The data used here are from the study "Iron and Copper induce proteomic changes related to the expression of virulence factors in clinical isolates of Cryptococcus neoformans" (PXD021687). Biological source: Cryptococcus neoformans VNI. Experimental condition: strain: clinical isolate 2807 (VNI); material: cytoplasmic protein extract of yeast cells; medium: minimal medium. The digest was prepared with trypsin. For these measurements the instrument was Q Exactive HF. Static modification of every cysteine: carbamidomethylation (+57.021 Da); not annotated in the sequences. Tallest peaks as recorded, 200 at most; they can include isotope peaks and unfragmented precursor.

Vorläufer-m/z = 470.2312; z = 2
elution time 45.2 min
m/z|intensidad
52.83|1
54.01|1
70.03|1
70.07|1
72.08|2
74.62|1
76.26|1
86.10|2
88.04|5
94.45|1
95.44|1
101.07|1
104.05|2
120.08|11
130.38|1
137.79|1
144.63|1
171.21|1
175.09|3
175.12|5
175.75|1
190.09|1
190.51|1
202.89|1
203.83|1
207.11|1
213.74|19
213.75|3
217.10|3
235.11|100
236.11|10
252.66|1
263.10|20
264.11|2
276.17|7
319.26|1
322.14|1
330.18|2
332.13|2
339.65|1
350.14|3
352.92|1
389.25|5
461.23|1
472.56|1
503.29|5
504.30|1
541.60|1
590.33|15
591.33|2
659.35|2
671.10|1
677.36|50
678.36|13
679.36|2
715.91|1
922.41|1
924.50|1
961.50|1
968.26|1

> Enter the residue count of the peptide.
It contains 8 residues.

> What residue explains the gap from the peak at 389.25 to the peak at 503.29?
Subtraction gives 114.04, which matches the residue mass of asparagine (N) (114.04).

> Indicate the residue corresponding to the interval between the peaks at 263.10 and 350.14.
Between the peaks lies a gap of 87.04, matching serine (S), for which the residue mass is 87.03.

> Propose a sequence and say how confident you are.
DFSSNITR, almost certain, 99%

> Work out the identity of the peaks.
175.12 -> y1+ +R | 276.17 -> y2+ +T | 389.25 -> y3+ +I | 503.29 -> y4+ +N | 590.33 -> y5+ +S | 677.36 -> y6+ +S | 263.10 -> b2+ +DF | 350.14 -> b3+ +S | 659.35 -> y6-H2O+ | 330.18 -> y6-H2O++ | 332.13 -> b3-H2O+ | 88.04 -> a1+ | 235.11 -> a2+ | 322.14 -> a3+ | 461.23 -> parent-H2O++ | 86.10 -> imm L/I | 120.08 -> imm F | 236.11 -> a2+ 13C | 264.11 -> b2+ 13C | 504.30 -> y4+ 13C | 591.33 -> y5+ 13C | 678.36 -> y6+ 13C | 679.36 -> y6+ 13C2

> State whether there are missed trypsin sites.
None present.